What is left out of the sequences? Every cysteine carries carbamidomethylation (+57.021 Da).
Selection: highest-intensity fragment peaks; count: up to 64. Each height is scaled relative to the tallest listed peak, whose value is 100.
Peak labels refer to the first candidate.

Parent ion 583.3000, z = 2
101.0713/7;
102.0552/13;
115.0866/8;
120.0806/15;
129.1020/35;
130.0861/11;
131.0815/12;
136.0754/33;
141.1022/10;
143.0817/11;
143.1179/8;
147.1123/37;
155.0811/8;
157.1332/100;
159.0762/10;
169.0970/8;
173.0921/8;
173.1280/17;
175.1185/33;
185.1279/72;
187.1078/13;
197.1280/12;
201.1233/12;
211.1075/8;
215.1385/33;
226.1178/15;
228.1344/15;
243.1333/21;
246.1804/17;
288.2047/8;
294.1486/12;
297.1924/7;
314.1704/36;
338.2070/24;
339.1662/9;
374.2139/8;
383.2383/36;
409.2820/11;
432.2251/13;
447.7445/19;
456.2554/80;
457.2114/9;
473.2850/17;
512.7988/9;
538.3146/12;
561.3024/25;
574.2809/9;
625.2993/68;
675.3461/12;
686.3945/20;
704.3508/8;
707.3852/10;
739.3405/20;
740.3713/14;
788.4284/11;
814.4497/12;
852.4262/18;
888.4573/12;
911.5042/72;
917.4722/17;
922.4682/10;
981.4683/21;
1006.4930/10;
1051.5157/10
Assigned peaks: [(102.06, "imm. E"), (129.10, "y1-H2O"), (130.09, "y1-NH3"), (136.08, "imm. Y"), (147.11, "y1"), (157.13, "a2"), (185.13, "b2"), (294.15, "y2"), (314.17, "b3"), (457.21, "y3"), (561.30, "y5-CH4SO"), (625.30, "y5"), (675.35, "y6-CH4SO"), (739.34, "y6"), (788.43, "y7-CH4SO"), (852.43, "y7"), (917.47, "y8-CH4SO"), (981.47, "y8")]
Possible peptides: {"ALELNPAYM[Oxidation]K": "99%"}
Mods: oxidation on M9
Formula: C52H84N12O16S
Error: +0.5 ppm
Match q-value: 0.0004
Stretches of unproven order: A1-L2, P6-A7
Further peaks fit a co-eluting peptide: AALPQNVQGLR [z=2] - b2 143.08, y1 175.12, y2 288.20, y4 473.29, y6 686.39, y7 814.45, y8 911.50

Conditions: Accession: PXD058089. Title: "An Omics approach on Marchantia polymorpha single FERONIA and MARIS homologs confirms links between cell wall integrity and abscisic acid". Species: Marchantia polymorpha. Thalli with rhizoids ground, urea/DTT extraction, chloroform-methanol precipitation, trypsin digest; pooled library SCX StageTip fractionation; EASY-nLC 1200 C18 nanoLC, Q Exactive Plus, data-dependent Top15 HCD. Sample conditions: run type: fraction series; material: thallus with rhizoids; pooled conditions: Tak-1, Tak-2, Mpfer-1, Mpmri-1; extract: strong cation exchange fractionation; fraction: SCX fraction 5. Enzyme: trypsin. Acquisition details: instrument Q Exactive Plus, fragmentation HCD.